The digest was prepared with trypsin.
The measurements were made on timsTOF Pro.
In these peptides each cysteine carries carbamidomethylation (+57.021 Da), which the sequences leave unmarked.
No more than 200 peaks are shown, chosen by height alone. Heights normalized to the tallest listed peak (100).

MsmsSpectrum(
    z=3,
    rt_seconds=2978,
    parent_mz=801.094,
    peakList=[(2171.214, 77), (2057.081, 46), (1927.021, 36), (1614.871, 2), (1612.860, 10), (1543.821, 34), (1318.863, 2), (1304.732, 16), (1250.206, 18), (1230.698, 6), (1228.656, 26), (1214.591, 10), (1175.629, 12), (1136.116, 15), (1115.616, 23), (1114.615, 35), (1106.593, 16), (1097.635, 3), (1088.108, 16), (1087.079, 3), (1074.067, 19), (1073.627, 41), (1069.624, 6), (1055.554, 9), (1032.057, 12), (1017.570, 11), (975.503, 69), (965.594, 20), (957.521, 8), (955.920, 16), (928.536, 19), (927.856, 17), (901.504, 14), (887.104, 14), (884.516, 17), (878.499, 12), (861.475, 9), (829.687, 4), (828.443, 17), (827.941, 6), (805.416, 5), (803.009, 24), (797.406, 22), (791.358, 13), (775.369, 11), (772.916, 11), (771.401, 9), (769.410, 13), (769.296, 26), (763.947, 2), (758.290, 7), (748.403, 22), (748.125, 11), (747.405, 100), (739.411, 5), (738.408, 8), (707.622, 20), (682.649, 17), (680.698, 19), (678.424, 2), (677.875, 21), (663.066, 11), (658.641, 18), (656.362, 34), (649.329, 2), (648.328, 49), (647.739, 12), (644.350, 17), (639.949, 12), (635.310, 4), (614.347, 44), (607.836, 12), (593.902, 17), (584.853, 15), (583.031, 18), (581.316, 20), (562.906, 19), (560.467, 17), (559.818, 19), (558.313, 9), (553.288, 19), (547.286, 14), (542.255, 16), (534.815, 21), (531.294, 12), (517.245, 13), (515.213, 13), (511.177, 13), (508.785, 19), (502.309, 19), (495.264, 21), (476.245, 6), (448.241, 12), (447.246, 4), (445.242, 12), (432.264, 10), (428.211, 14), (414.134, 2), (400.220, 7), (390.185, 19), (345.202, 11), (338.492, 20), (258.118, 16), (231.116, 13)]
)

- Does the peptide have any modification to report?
  None.

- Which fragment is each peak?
  747.405 y(7) | 2171.214 y(20) | 975.503 y(9) | 648.328 y(6) | 2057.081 b(19) | 614.347 b(11)²⁺ | 1114.615 b(10) | 1115.616 b(10)+i | 748.403 y(7)+i | 644.350 y(12)²⁺ | 547.286 y(5) | 231.116 b(2) | 432.264 y(4) | 1055.554 b(20)-H2O²⁺ | 771.401 b(14)²⁺ | 827.941 b(15)²⁺ | 805.416 b(7) | 649.329 y(6)+i

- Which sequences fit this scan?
  MVIMSSRPIVLAQDIVTDSAVR
Conf.: 90%

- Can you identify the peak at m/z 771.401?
  The peak at m/z 771.401 is the ion b(14)²⁺, which here means the first 14 residues (MVIMSSRPIVLAQD), charge 2+.

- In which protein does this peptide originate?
  tRNA nucleotidyltransferase (CCA-adding enzyme) (SAMN05444388_102480, A0A1M5JE57), residues 357 to 378; number of other genes with the same peptide: 1.